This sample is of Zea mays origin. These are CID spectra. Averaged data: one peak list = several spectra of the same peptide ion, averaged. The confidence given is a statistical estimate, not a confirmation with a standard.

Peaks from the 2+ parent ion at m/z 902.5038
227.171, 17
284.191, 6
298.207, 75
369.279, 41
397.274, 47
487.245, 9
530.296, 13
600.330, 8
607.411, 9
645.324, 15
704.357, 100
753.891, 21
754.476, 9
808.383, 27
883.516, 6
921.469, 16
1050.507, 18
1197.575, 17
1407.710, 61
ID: LLAVPLFELYDNIQR, near certain
Molecular formula: C85H134N20O23
Intensity explained: 100%
Order not fixed by the main ion series: P5-L6, N12-R15
Ions assigned: 227.171 [b2]; 284.191 [internal LAV]; 298.207 [b3]; 369.279 [a4]; 397.274 [b4]; 487.245 [internal PLFE]; 530.296 [y4]; 600.330 [internal PLFEL]; 607.411 [b6]; 645.324 [y5]; 704.357 [y11^2]; 753.891 [y12^2]; 754.476 [b7]; 808.383 [y6]; 883.516 [b8]; 921.469 [y7]; 1050.507 [y8]; 1197.575 [y9]; 1407.710 [y11]